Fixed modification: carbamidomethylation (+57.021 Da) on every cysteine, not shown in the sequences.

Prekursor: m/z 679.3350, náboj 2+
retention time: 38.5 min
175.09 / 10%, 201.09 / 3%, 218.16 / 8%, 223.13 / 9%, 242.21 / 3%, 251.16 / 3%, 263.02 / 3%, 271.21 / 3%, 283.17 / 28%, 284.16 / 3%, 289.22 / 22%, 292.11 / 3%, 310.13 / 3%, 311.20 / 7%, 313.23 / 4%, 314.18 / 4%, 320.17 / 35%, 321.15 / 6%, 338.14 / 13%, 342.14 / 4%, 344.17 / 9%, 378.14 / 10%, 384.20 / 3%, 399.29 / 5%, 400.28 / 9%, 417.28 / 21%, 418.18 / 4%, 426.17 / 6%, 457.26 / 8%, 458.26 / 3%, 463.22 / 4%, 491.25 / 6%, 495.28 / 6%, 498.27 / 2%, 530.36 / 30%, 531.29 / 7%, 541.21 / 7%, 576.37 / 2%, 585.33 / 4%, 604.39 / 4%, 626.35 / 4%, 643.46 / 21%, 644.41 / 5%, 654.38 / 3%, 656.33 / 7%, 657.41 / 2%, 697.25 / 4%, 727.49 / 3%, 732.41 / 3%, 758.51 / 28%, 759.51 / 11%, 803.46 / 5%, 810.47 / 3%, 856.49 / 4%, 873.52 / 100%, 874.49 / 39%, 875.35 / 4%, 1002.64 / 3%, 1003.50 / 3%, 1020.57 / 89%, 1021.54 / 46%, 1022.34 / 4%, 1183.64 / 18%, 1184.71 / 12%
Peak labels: 218.16 [y2 +AK] | 289.22 [y3 +A] | 417.28 [y4 +Q] | 530.36 [y5 +L] | 643.46 [y6 +I] | 758.51 [y7 +D] | 873.52 [y8 +D] | 1020.57 [y9 +F] | 1183.64 [y10 +Y] | 175.09 [b2 +SS] | 338.14 [b3 +Y] | 201.09 [y2-NH3] | 271.21 [y3-H2O] | 399.29 [y4-H2O] | 400.28 [y4-NH3] | 626.35 [y6-NH3] | 856.49 [y8-NH3] | 1002.64 [y9-H2O] | 1003.50 [y9-NH3] | 320.17 [b3-H2O] | 697.25 [b6-H2O] | 810.47 [b7-H2O] | 310.13 [a3] | 457.26 [a4] | 418.18 [y4 isotope] | 531.29 [y5 isotope] | 644.41 [y6 isotope] | 759.51 [y7 isotope] | 874.49 [y8 isotope] | 1021.54 [y9 isotope] | 1184.71 [y10 isotope]
Matches:
#1 SSYFDDILQAAK (prob. 0.99)
Monoisotopic mass: 1356.6561 Da
Intensity explained: 77%
Backbone bonds with an ion: 9 of 11
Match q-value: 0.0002
Precursor neutral mass: 1356.655 Da
Residues the ladder does not order: A11-K12

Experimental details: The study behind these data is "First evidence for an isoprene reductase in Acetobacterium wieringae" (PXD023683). Experimental condition: organism: enrichment culture (Acetobacterium wieringae and Comamonas sp.); material: cells; medium: H2/bicarbonate minimal medium; treatment: isoprene; time: 10 days. Protein cleavage by trypsin. MS instrument: Orbitrap Fusion Lumos | fragmentation: HCD. Fragment masses are of low resolution, good to about 0.5 m/z.